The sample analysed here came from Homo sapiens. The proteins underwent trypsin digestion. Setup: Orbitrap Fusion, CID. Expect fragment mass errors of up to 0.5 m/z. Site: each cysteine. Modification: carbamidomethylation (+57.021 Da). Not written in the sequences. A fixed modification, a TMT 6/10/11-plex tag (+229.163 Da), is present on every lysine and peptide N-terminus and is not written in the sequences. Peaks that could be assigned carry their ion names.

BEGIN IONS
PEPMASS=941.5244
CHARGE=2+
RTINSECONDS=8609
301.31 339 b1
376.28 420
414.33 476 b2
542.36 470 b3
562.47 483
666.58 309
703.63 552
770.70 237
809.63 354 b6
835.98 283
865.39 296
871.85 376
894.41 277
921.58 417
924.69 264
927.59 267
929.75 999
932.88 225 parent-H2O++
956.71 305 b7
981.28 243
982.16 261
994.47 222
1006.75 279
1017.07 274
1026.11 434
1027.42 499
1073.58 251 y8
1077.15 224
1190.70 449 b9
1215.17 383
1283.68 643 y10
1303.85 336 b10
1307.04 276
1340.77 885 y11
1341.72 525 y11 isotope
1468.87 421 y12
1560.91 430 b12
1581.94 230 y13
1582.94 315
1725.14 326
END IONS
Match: ALQGPLFAYIQEFR
Probability correct: 0.99
Calculated monoisotopic mass: 1881.0352 Da
Share of listed intensity explained: 42%
Backbone bonds with an ion: 9 of 13
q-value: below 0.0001
Source protein: Arrestin domain-containing protein 3 (ARRDC3, Q96B67)
Protein's organism: Homo sapiens